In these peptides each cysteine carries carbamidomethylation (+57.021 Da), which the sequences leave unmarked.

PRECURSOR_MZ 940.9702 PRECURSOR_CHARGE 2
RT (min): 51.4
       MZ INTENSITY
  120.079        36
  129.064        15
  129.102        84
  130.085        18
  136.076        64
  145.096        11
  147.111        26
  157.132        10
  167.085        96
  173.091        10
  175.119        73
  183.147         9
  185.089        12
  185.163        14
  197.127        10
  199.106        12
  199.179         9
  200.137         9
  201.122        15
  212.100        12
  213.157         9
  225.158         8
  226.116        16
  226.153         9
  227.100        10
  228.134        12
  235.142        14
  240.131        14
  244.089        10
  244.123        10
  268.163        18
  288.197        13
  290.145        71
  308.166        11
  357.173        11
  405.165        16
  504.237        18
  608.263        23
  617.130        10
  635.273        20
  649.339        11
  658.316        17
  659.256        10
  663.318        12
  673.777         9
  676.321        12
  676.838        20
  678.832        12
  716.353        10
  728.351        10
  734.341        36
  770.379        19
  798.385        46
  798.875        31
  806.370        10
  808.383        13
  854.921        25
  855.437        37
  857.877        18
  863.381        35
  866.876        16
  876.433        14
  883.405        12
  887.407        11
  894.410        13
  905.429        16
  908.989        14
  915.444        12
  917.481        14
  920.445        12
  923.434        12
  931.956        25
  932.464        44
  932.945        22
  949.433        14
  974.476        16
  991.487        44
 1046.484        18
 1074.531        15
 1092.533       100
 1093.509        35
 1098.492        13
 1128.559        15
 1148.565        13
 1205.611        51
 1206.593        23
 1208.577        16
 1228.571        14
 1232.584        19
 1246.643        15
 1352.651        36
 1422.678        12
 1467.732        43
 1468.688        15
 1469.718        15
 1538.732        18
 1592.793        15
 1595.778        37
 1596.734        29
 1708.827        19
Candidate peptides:
  ATIGADFLTKEVMVDDR, 99%
Modified residues: none
Calculated mass: 1879.9350 Da
Error: -4.8 ppm
Share of listed intensity explained: 45%
Observed mass: 1879.926 Da
Order not fixed by the main ion series: A1-T2
What each peak is: 175.119: y1 | 290.145: y2 | 405.165: y3 | 504.237: y4 | 635.273: y5 | 734.341: y6 | 863.381: y7 | 991.487: y8 | 1092.533: y9 | 1205.611: y10 | 1352.651: y11 | 676.838: y11²⁺ | 1467.732: y12 | 1538.732: y13 | 1595.778: y14 | 798.385: y14²⁺ | 1708.827: y15 | 854.921: y15²⁺ | 173.091: b2 | 676.321: b7 | 1246.643: b12 | 716.353: y6-H2O | 974.476: y8-NH3 | 1074.531: y9-H2O | 268.163: b3-H2O | 658.316: b7-H2O | 145.096: a2 | 931.956: precursor-H2O²⁺ | 932.464: precursor-NH3²⁺ | 129.064: internal GA | 244.089: internal GAD | 357.173: internal IGAD | 120.079: immonium F

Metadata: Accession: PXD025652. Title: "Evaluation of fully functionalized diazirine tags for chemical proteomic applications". Organism of origin: Homo sapiens. Photo-affinity labeling with fully functionalized diazirine tags was used to compare the proteins captured by different tags and probes in human cells. Labeled proteins were enriched on streptavidin and quantified by TMT 10-plex proteomics. Proteolytic enzyme: trypsin. MS/MS on Orbitrap Fusion Lumos, fragmentation by HCD.